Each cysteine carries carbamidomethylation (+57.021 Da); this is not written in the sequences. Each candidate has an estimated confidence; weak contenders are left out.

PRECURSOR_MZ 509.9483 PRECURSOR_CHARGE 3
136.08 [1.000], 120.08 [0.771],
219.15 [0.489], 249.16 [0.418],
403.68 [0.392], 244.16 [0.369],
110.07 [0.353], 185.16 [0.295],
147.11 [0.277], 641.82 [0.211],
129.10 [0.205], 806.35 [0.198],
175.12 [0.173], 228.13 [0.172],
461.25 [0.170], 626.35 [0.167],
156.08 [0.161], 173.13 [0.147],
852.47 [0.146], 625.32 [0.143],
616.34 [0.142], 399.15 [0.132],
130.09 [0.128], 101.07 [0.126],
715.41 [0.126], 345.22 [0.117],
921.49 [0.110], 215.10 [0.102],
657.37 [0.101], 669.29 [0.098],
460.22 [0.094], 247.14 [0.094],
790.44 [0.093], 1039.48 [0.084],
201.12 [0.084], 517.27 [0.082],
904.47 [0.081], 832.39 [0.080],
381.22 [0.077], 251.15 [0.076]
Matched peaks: y1 +R (175.12); y3 +GI (345.22); y5 +GD (517.27); y6 +V (616.34); y7 +V (715.41); y8 +H (852.47); a2 (249.16); imm Q (101.07); imm H (110.07); imm Y (136.08)
ID: YLGTQLHVVGDGIR
Match probability: 98%
Mods: none; Formula: C68H110N20O20; Monoisotopic mass: 1526.8205 Da; Precursor error: +1.7 ppm; Intensity explained: 32%; Backbone bonds with an ion: 6 of 13; Neutral mass: 1526.823 Da; Cleavage: one end was not made by the enzyme; Order not fixed by the main ion series: Y1-L6, G10-D11, G12-I13

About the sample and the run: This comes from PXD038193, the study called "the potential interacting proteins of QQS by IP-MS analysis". Organism: Arabidopsis thaliana. Cleaved with trypsin. Which instrument and fragmentation? LTQ and HCD.